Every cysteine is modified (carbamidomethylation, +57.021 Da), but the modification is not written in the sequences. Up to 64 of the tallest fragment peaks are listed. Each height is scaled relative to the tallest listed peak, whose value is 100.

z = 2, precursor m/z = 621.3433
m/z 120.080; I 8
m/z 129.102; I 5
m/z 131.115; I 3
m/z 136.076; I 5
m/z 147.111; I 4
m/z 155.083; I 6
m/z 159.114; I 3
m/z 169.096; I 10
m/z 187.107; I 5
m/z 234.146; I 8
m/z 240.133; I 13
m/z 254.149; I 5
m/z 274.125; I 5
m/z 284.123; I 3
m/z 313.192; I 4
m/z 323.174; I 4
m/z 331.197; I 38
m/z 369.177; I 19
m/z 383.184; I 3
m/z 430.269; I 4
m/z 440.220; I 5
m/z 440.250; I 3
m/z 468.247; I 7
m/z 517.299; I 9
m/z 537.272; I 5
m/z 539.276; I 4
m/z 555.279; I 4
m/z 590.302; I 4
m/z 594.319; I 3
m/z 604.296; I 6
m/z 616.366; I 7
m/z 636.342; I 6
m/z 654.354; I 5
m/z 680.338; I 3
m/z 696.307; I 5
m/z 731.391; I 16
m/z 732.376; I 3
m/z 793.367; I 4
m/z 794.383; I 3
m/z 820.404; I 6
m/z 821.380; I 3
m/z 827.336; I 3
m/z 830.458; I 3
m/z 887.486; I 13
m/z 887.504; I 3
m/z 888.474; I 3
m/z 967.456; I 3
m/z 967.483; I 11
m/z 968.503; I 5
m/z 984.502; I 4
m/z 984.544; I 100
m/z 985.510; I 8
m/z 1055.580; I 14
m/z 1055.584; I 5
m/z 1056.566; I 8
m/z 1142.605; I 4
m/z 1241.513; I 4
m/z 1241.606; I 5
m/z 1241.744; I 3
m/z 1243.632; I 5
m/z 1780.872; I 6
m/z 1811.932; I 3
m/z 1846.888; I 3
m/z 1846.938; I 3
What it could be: {"VSAPGVDVSVPSK": "confident, 99%"}
Chemical formula: C54H92N14O19; Matched intensity: 62%; Backbone bonds with an ion: 12 of 12; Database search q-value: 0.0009; Neutral mass: 1240.672 Da
Annotation: y1-18 = 129.102 | y1 = 147.111 | PG internal = 155.083 | a2 = 159.114 | b2-18 = 169.096 | b2 = 187.107 | y2 = 234.146 | b3-18 = 240.133 | PGV internal = 254.149 | y3-18 = 313.192 | y3 = 331.197 | PGVD internal = 369.177 | y4 = 430.269 | PGVDV internal = 468.247 | y5 = 517.299 | PGVDVS internal = 555.279 | y6 = 616.366 | y7 = 731.391 | y8 = 830.458 | y9 = 887.486 | y10 = 984.544 | y11 = 1055.580 | y12 = 1142.605

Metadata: Species sampled: Schistosoma haematobium. The sample: strain: Egyptian strain. The digesting enzyme was trypsin. The mass spectrometer was TripleTOF 5600.